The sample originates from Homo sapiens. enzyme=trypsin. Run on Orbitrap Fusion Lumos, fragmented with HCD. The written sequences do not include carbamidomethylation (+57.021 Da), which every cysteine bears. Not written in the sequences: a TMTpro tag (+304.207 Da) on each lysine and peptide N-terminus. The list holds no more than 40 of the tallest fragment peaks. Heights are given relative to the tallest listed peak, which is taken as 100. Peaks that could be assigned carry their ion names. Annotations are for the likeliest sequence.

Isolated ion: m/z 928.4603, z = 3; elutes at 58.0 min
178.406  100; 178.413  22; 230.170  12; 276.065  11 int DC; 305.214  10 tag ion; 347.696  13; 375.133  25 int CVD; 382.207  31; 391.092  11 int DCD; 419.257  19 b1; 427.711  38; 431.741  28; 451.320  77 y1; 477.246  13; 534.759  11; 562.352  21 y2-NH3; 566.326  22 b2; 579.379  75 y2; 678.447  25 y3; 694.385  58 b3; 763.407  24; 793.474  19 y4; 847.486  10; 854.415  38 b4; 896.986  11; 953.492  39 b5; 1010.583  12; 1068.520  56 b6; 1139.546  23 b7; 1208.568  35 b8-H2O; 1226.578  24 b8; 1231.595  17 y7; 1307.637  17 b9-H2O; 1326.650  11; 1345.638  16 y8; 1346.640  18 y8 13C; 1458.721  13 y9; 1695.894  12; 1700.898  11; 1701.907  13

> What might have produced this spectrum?
NFQCVDASVLNYDCDVQK (prob. 0.98)

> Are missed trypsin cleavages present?
No missed cleavages.

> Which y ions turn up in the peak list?
y1, y2, y3, y4, y7, y8 and y9.